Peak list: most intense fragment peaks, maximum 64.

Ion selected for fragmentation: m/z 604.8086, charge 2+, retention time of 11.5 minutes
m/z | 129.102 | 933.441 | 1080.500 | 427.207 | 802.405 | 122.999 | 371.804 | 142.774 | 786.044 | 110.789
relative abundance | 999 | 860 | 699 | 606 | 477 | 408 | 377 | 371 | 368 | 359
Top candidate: KFMAAEGGIER - highly likely
Bond coverage: 3 of 10; Source protein: CO-methylating acetyl-CoA synthase (cdhC, A0A4P9CC37); Protein positions: 642-652; Precursor neutral mass: 1207.603 Da; Residues whose order the peaks leave open: A4-R11
Matched peaks:
802.41	y8
933.44	y9
1080.50	y10

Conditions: organism=Eubacterium maltosivorans. Recorded for this sample: material: cells; medium: basal medium with 2.5 g/L peptone and 2.5 g/L yeast extract; treatment: betaine; dose: 20 mM; time: late exponential phase. Enzyme used for proteolysis: trypsin. Data were collected with HCD fragmentation on Orbitrap Exploris 480.